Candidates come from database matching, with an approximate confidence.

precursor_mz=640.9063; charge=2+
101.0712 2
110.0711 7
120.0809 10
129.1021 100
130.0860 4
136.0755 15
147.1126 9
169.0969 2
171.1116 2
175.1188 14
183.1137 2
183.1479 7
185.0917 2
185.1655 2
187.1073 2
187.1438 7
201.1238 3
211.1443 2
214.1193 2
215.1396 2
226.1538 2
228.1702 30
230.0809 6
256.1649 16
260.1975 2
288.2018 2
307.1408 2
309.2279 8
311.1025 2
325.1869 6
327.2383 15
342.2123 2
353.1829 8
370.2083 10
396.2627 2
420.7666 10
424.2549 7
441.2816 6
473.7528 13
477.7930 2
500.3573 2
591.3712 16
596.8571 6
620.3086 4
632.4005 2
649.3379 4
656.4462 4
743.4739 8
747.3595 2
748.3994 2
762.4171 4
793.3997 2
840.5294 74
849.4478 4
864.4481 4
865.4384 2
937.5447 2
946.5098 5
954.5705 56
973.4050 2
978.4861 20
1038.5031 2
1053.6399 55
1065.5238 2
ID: VKVNPSGVVILR (99%)
Modified residues: none; Chemical formula: C58H105N17O15; Share of listed intensity explained: 53%; Backbone bonds with an ion: 9 of 11; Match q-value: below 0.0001; Protein: Alpha-galactosidase (100117222, A0A7M7LJT6); Residues: 396-407
Ion assignments: 175.12 [y1]; 288.20 [y2]; 500.36 [y4]; 656.45 [y6]; 743.47 [y7]; 840.53 [y8]; 420.77 [y8++]; 954.57 [y9]; 477.79 [y9++]; 1053.64 [y10]; 591.37 [y11++]; 228.17 [b2]; 327.24 [b3]; 441.28 [b4]; 937.54 [y9-NH3]; 211.14 [b2-NH3]; 309.23 [b3-H2O]; 424.25 [b4-NH3]; 185.09 [internal PS]; 214.12 [internal VN]; 256.16 [internal GVV]; 342.21 [internal KVN]

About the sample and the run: The sample was obtained from Nasonia vitripennis. The protease used was trypsin. MS instrument: Q Exactive HF.